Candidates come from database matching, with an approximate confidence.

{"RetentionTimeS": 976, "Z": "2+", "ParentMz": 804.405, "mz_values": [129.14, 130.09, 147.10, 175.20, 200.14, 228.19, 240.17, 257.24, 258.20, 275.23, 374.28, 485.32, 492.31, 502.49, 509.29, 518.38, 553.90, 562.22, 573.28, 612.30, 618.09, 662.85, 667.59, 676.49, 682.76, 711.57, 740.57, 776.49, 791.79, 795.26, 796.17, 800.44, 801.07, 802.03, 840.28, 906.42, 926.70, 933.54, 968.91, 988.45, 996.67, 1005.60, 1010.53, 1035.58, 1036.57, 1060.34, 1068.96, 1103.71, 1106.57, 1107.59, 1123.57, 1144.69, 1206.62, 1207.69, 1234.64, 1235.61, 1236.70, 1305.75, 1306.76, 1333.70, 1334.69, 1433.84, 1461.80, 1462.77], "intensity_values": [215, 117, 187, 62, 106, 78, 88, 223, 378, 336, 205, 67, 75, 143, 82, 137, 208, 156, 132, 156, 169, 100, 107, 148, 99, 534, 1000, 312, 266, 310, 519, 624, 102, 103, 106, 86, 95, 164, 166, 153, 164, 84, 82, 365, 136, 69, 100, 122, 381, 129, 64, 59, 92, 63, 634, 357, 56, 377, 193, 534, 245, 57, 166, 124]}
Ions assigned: y(1) +K at 147.10, y(2) +Q at 275.23, y(3) +V at 374.28, y(4) +Q at 502.49, y(5) +A at 573.28, y(9) at 1005.60, y(12)^2+ +FIR at 711.57, b(8) at 906.42, b(9) +E at 1035.58, b(9)^2+ at 518.38, b(10) +A at 1106.57, b(10)^2+ at 553.90, b(11) +Q at 1234.64, b(11)^2+ at 618.09, b(12) +V at 1333.70, b(12)^2+ at 667.59, b(13) +Q at 1461.80, y(1)-H2O at 129.14, y(2)-H2O at 257.24, y(2)-NH3 at 258.20, y(4)-NH3 at 485.32, y(9)-NH3 at 988.45, y(10)-NH3 at 1144.69, a(11) at 1206.62, a(13) at 1433.84, precursor-H2O^2+ at 795.26, b(9) M+1 at 1036.57, b(10) M+1 at 1107.59, b(11) M+1 at 1235.61, b(12) M+1 at 1334.69, b(13) M+1 at 1462.77
Peptide: ADFIRESSEAQVQK [0.99]
PTMs: none
Monoisotopic mass: 1606.7951 Da
Matched intensity: 54%
Backbone bonds with an ion: 8 of 13

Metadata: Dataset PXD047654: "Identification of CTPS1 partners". The specimen is from Homo sapiens. Protease for the digest: trypsin. Acquisition details: instrument Orbitrap Fusion, fragmentation HCD. MS2 resolution: low (0.5 m/z tolerance).